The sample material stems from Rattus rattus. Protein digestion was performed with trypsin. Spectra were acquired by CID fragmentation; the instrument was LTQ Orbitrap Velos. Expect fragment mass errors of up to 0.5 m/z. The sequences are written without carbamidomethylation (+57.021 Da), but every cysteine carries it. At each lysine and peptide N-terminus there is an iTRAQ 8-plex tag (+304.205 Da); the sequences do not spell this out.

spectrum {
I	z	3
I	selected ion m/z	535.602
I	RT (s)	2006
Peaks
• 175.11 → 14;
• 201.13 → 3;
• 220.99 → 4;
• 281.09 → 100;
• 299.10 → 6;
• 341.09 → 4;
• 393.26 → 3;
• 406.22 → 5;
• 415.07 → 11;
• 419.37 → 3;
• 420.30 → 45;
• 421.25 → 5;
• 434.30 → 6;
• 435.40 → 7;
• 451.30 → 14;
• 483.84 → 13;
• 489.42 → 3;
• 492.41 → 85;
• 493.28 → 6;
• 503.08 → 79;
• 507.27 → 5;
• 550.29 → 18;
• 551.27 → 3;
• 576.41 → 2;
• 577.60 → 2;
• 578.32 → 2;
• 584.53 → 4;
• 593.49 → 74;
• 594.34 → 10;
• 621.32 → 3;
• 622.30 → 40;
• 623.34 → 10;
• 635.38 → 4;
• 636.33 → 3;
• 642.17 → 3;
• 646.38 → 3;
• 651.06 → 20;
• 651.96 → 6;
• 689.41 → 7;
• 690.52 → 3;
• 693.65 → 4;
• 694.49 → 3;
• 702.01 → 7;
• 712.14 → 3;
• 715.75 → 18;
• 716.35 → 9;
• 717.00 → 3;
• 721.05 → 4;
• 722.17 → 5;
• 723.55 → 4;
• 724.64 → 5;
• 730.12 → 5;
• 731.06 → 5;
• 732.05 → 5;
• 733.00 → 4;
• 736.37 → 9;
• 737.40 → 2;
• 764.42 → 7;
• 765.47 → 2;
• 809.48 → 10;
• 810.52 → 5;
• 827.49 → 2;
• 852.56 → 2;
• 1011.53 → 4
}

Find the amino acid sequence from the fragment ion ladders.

The precursor m/z of 535.602 at charge 3+ translates to a neutral mass of 1603.784 Da.

y fragments, read from the C-terminus, starting with one water and one proton (19.018):
y1 175.11: +156.09 = R
y3 451.30: +276.19 = a gap, perhaps E + F, or E + M(+15.99), or L/I + Y
y4 550.29: +98.99 = V
Remainder from the last y ion to MH+: 1054.50 = a gap of unknown composition

The b series is read from the N-terminus and starts from a proton (1.007):
b1 420.30: +419.29 = D with the terminal +304.21
b2 507.27: +86.97 = S
b3 622.30: +115.03 = D
b4 736.37: +114.07 = N

From b 736.37, y 550.29 and the neutral mass: 319.14 = a gap, perhaps R + Y

Together the steps give DSDN<319.14>V<276.19>R, with each open stretch written as its mass.

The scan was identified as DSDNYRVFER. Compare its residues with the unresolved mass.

YR accounts for the 319.14 gap (calc. 319.164).
FE accounts for the 276.19 gap (calc. 276.111).
Total: 1603.790 Da calculated, 1603.784 Da from the precursor.

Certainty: very strong, 99%
Peak annotations:
y7²⁺: 492.41
y9²⁺: 593.49
b1: 420.30
b3: 622.30
b8²⁺: 651.06
b9²⁺: 715.75
y4: 550.29
y1: 175.11
y3: 451.30
b3 iso1: 623.34
b4: 736.37
y6²⁺: 435.40
y5-NH3: 689.41
b1 iso1: 421.25
b2: 507.27
y4 iso1: 551.27
y5-NH3 iso1: 690.52
b4 iso1: 737.40